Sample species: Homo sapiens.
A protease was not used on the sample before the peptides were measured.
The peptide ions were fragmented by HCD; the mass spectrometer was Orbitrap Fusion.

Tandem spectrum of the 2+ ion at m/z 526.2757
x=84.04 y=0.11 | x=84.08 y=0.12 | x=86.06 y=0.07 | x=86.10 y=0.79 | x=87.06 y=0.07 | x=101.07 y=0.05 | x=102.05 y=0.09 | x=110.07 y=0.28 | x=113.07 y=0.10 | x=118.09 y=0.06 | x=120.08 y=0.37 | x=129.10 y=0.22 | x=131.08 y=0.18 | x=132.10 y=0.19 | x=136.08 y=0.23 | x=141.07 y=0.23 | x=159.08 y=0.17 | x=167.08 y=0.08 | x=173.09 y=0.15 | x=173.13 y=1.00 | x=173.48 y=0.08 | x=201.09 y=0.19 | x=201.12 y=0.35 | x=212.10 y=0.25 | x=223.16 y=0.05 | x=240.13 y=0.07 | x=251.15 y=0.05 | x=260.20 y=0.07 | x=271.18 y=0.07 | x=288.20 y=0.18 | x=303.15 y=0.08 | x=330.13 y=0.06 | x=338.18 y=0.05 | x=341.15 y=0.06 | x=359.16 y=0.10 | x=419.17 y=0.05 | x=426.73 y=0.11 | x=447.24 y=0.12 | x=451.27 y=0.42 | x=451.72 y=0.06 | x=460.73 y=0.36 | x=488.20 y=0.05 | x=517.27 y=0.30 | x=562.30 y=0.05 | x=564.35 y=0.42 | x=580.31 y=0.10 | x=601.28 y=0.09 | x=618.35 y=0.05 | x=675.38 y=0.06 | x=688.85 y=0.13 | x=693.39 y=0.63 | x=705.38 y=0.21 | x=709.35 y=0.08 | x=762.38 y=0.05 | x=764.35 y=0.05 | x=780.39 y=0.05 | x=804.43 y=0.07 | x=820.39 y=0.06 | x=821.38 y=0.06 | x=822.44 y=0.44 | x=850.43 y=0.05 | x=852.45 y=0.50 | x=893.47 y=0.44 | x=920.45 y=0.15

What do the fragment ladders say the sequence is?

The neutral mass of the precursor (m/z 526.2757, 2+) is 1050.537 Da.

The y series is read from the C-terminus and starts from water plus a proton (19.018):
y1 132.10: +113.08 = L/I
y2 288.20: +156.10 = R
y3 451.27: +163.07 = Y
y4 564.35: +113.08 = L/I
y5 693.39: +129.04 = E
y6 822.44: +129.05 = E
y7 893.47: +71.03 = A
What is left from the last y ion to MH+: 158.07 = possibly A + S, or G + T

b series, reading in from the N-terminus, initial value a proton (1.007):
b2 159.08: +158.07 = possibly A + S, or G + T
b4 359.16: +200.08 = possibly A + E, or C + P
b5 488.20: +129.04 = E
b6 601.28: +113.08 = L/I
b7 764.35: +163.07 = Y
b8 920.45: +156.10 = R
How far from the last b ion to MH+ minus water? 113.08 = L/I

Reading, N- to C-terminus: [158.07 Da]AEELYRL (unresolved stretches are given as masses). L stands for leucine or isoleucine, which have the same mass.

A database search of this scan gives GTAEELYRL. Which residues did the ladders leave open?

158.07 = GT (calculated 158.069)
Whole peptide: calculated 1050.535 Da, measured 1050.537.

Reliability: 0.99
Fragment assignments: 84.04 = imm(E-H2O) | 86.10 = imm(L/I) | 102.05 = imm(E) | 131.08 = a2 | 132.10 = y1 | 136.08 = imm(Y) | 141.07 = b2-H2O | 159.08 = b2 | 173.09 = int(TA) | 201.09 = int(AE) | 212.10 = b3-H2O | 271.18 = y2-NH3 | 288.20 = y2 | 330.13 = int(AEE) | 341.15 = b4-H2O | 359.16 = b4 | 447.24 = y7++ | 451.27 = y3 | 451.72 = b8-H2O++ | 460.73 = b8++ | 488.20 = b5 | 517.27 = parent-H2O++ | 562.30 = int(ELYR) | 564.35 = y4 | 601.28 = b6 | 675.38 = y5-H2O | 693.39 = y5 | 764.35 = b7 | 804.43 = y6-H2O | 822.44 = y6 | 893.47 = y7 | 920.45 = b8